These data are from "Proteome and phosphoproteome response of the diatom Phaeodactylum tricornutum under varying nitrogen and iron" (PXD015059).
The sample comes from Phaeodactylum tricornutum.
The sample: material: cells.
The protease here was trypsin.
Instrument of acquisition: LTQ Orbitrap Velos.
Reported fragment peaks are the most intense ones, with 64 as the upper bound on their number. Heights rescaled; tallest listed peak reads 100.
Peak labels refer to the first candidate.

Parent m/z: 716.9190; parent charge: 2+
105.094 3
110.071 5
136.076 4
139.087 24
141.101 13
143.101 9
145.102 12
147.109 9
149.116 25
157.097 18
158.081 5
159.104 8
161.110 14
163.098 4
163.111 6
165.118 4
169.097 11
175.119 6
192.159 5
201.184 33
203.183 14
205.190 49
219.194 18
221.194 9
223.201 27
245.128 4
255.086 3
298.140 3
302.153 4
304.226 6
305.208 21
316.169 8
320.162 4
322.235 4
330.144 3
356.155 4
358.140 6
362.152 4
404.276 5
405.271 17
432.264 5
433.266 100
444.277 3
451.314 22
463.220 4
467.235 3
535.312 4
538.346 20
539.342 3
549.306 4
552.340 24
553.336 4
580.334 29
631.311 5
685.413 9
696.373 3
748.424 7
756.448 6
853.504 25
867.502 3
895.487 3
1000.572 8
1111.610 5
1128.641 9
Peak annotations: 451.314 (y1 +K[iTRAQ8plex]) | 538.346 (y2 +S) | 685.413 (y3 +F) | 756.448 (y4 +A) | 853.504 (y5 +P) | 1000.572 (y6 +F) | 433.266 (b1 +[iTRAQ8plex]-Q) | 580.334 (b2 +F) | 748.424 (b4 +PA) | 895.487 (b5 +F) | 405.271 (a1) | 552.340 (a2) | 305.208 (intact tag)
Possible identities:
1. [iTRAQ8plex]-QFPAFSK[iTRAQ8plex] [firm]
PTMs: an iTRAQ 8-plex tag on the N-terminus and an iTRAQ 8-plex tag on K7 | Chemical formula: C54[13C]14H105N15[15N]2O16 | Share of listed intensity explained: 39% | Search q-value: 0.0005 | Source protein: Early light induced protein (LHL1, B7FNY6) | Precursor neutral mass: 1431.823 Da